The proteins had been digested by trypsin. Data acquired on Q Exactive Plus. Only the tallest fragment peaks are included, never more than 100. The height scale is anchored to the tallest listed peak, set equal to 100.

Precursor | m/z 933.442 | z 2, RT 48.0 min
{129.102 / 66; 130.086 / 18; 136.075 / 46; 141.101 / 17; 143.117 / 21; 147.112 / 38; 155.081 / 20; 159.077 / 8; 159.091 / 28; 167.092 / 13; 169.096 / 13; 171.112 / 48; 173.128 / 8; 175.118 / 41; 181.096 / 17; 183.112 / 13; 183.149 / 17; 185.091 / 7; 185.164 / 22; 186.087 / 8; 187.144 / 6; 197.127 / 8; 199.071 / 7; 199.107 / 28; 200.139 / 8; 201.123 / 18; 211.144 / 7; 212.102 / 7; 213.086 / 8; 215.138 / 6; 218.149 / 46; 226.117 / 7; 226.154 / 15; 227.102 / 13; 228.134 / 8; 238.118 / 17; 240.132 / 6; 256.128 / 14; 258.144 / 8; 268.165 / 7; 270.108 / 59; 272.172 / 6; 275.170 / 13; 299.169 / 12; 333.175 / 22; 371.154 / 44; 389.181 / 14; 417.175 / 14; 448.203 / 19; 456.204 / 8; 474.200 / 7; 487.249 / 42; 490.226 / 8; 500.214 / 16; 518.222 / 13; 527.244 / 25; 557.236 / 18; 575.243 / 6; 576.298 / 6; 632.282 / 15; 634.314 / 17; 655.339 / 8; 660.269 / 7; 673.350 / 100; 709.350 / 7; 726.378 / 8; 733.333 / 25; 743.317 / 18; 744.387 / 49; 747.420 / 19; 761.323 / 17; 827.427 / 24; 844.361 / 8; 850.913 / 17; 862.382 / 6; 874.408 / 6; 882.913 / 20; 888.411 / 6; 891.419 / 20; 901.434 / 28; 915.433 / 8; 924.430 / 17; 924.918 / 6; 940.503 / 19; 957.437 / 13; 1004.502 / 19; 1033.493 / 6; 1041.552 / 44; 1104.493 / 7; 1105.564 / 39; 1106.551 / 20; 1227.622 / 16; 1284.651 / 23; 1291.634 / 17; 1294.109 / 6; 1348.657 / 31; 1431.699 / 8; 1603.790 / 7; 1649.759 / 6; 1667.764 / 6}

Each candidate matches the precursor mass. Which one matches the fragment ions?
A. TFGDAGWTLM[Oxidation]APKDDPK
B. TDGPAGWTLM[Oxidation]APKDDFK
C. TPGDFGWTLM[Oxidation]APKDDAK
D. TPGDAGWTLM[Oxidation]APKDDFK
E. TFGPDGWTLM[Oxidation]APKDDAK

Answer C: TPGDFGWTLM[Oxidation]APKDDAK. How many b and y ions match? 2 for A, 3 for B, 20 for C, 6 for D and 17 for E.

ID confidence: high
Peak annotations: 147.112 y1, 218.149 y2, 333.175 y3, 448.203 y4, 576.298 y5, 673.350 y6, 744.387 y7, 891.419 y8, 1004.502 y9, 1105.564 y10, 1291.634 y11, 1348.657 y12, 1667.764 y15, 882.913 y16++, 199.107 b2, 256.128 b3, 371.154 b4, 518.222 b5, 575.243 b6, 761.323 b7, 129.102 y1-H2O, 130.086 y1-NH3, 200.139 y2-H2O, 201.123 y2-NH3, 655.339 y6-H2O, 726.378 y7-H2O, 827.427 y8-CH4SO, 940.503 y9-CH4SO, 1041.552 y10-CH4SO, 1284.651 y12-CH4SO, 1649.759 y15-H2O, 850.913 y16-CH4SO++, 181.096 b2-H2O, 238.118 b3-H2O, 500.214 b5-H2O, 557.236 b6-H2O, 743.317 b7-H2O, 844.361 b8-H2O, 957.437 b9-H2O, 171.112 a2, 228.134 a3, 490.226 a5, 733.333 a7, 901.434 parent-CH4SO++, 924.430 parent-H2O++, 924.918 parent-NH3++, 141.101 internal AP-CO, 155.081 internal PG, 169.096 internal AP, 187.144 internal TL-CO, 197.127 internal TL-H2O, 215.138 internal TL, 226.154 internal PK, 270.108 internal PGD, 417.175 internal PGDF, 456.204 internal PKDD, 474.200 internal PGDFG, 527.244 internal PKDDA, 159.091 imm. W